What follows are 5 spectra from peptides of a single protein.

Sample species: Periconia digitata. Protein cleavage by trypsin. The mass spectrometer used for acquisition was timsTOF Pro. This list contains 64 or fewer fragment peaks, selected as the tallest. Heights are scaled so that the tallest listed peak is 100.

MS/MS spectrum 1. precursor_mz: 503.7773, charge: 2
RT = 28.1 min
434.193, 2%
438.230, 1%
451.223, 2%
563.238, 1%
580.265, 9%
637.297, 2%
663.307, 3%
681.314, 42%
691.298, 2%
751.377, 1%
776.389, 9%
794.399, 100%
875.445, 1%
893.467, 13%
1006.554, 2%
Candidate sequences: {"LVLTEFER": "high"}
Labelled peaks: y3-NH3 at 434.19 | y7-H2O^2 at 438.23 | y3 at 451.22 | y4-NH3 at 563.24 | y4 at 580.27 | y5-H2O at 663.31 | y5 at 681.31 | y6-H2O at 776.39 | y6 at 794.40 | y7-H2O at 875.45 | y7 at 893.47 | p at 1006.55

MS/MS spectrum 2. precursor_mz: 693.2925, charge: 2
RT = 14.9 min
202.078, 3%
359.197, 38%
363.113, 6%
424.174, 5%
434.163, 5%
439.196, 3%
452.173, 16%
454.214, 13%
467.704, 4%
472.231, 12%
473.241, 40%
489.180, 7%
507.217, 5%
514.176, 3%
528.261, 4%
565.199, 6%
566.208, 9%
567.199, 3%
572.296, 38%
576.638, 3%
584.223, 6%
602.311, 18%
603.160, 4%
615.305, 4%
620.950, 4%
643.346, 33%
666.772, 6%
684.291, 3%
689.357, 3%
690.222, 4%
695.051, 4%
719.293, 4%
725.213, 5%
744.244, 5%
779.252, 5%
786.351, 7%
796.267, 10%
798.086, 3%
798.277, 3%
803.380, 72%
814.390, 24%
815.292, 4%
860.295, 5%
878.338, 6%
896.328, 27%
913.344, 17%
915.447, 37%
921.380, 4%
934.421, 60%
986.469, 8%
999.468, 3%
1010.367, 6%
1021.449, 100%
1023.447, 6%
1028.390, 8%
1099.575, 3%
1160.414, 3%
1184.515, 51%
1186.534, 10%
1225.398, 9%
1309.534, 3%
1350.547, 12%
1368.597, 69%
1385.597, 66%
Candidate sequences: {"SNYSMC[Carbamidomethyl]AVNPSR": "high"}
Labelled peaks: b2 at 202.08 | y3 at 359.20 | int(MC[Carbamidomethyl]A) at 363.11 | b4-H2O at 434.16 | b4 at 452.17 | y8^2 at 467.70 | y4 at 473.24 | b5-H2O at 565.20 | y6 at 643.35 | p-H2O^2 at 684.29 | y7-NH3 at 786.35 | b7-H2O at 796.27 | y7 at 803.38 | b8-NH3 at 896.33 | b8 at 913.34 | y8 at 934.42 | b9-NH3 at 1010.37 | y9 at 1021.45 | y10 at 1184.52

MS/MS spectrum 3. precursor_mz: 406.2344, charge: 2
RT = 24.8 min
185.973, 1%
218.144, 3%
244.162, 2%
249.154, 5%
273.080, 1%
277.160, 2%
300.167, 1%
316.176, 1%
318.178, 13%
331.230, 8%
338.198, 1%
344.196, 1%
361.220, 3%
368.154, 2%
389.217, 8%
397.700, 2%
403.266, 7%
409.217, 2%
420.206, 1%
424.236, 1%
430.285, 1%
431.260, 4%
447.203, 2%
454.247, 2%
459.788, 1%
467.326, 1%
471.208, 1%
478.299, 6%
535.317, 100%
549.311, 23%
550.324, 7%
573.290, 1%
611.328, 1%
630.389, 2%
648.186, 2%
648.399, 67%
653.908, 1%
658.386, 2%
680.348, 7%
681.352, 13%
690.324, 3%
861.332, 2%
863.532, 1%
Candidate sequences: {"YLGFIAK": "high"}
Labelled peaks: y2 at 218.14 | a2 at 249.15 | int(LGF) at 318.18 | y3 at 331.23 | int(LGFI) at 431.26 | y4 at 478.30 | y5 at 535.32 | y6 at 648.40

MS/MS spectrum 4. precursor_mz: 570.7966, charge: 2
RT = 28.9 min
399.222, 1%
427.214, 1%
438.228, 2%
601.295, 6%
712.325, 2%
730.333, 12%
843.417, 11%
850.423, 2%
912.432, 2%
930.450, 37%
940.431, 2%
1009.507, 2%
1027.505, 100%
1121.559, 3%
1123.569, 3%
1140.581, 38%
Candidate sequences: {"IPSIEYFGSK": "high"}
Labelled peaks: int(PSIE) at 427.21 | y4 at 438.23 | y5 at 601.30 | y6-H2O at 712.33 | y6 at 730.33 | y7 at 843.42 | b7 at 850.42 | y8-H2O at 912.43 | y8 at 930.45 | y9-H2O at 1009.51 | y9 at 1027.51 | p at 1140.58

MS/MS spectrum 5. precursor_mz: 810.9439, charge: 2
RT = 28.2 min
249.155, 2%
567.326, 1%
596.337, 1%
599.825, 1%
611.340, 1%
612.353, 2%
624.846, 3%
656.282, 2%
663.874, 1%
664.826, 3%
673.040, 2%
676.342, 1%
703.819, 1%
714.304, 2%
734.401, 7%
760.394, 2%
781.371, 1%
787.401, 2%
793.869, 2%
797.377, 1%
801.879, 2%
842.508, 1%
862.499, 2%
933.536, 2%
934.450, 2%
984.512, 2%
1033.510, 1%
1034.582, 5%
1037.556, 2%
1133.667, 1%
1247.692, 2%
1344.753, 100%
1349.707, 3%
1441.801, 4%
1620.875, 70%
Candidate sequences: {"YIPNVTAKPFELTK": "high"}
Labelled peaks: a2 at 249.16 | y10^2 at 567.33 | y12-H2O^2 at 663.87 | y6 at 734.40 | y7 at 862.50 | y8 at 933.54 | y9 at 1034.58 | y10 at 1133.67 | y11 at 1247.69 | y12 at 1344.75

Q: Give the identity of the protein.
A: Fatty acid synthase subunit beta (PDIGIT_LOCUS13349, A0A9W4UNV6).